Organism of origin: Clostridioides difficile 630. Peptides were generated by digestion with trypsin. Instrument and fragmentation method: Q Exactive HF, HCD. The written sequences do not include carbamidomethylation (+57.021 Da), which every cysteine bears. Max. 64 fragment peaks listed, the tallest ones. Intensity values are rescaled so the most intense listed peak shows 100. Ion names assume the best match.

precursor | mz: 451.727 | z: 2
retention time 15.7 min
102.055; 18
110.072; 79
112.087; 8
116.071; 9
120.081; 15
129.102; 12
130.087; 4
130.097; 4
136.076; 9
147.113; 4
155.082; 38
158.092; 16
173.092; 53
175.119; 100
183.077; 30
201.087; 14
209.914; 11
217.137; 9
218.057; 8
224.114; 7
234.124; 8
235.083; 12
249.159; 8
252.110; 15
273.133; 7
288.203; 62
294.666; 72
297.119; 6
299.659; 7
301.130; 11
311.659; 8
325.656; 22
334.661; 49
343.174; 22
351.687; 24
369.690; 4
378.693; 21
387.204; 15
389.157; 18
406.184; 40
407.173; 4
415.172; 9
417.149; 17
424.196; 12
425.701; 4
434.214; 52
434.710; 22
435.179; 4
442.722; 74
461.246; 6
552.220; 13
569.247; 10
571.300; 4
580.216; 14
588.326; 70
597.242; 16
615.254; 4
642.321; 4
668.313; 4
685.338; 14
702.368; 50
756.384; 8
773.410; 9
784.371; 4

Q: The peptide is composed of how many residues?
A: A total of 7 residues.

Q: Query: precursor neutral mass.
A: 901.439 Da [(m/z − 1.00728) × 2].

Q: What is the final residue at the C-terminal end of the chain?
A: It is arginine (R).

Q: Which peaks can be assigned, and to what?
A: 102.055 is a1+, 110.072 is imm. H, 112.087 is imm. R-NH3, 136.076 is imm. Y, 158.092 is y1-NH3+, 173.092 is a2+, 175.119 is y1+, 183.077 is b2-H2O+, 201.087 is b2+, 224.114 is int(NH-CO), 252.110 is int(NH), 273.133 is int(HY-CO), 288.203 is y2+, 294.666 is y4++, 297.119 is b3-H2O+, 301.130 is int(HY), 343.174 is y5-NH3++, 351.687 is y5++, 378.693 is y6-NH3++, 387.204 is y6++, 415.172 is int(NHY), 442.722 is precursor-H2O++, 571.300 is y4-NH3+, 588.326 is y4+, 597.242 is b5-H2O+, 615.254 is b5+, 685.338 is y5-NH3+, 702.368 is y5+, 756.384 is y6-NH3+, 773.410 is y6+

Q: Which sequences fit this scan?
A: EANHYIR
P(correct): 98%
Other possibilities: none close

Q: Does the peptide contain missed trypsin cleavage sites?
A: It has none.

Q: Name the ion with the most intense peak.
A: m/z 175.119 represents y1+, namely the last residue (R), charge 1+.